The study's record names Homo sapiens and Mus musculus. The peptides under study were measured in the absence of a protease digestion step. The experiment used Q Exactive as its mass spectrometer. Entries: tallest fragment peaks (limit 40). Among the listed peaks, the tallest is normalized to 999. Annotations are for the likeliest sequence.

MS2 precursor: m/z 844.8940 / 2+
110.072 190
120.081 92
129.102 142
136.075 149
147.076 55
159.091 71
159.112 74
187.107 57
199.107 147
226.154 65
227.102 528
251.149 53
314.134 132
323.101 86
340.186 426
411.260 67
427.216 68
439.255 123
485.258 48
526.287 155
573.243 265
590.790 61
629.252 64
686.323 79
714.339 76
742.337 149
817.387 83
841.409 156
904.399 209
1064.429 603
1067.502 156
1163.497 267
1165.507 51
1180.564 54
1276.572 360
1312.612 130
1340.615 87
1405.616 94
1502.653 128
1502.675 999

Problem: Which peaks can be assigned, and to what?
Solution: 323.101 (y(3)); 573.243 (y(5)); 686.323 (y(6)); 904.399 (y(8)); 1064.429 (y(9)); 1163.497 (y(10)); 1276.572 (y(11)); 1405.616 (y(12)); 1502.675 (y(13)); 187.107 (b(2)); 526.287 (b(5)); 159.112 (a(2)); 199.107 (int. PE-CO); 227.102 (int. PE); 251.149 (int. LH); 314.134 (int. SPE); 340.186 (int. PEL); 427.216 (int. SPEL); 439.255 (int. PELV); 110.072 (immonium H)

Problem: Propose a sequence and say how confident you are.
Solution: VSPELVC(+57.02)SMLHLC(+57.02)SG [almost certain]

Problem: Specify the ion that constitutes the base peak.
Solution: The signal at m/z 1502.675 corresponds to y(13), namely the last 13 residues (PELVCSMLHLCSG), charge 1+.

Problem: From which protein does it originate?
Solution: Prosaposin (PSAP, P07602, Homo sapiens), residues 376 to 390.

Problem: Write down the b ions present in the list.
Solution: b2 and b5.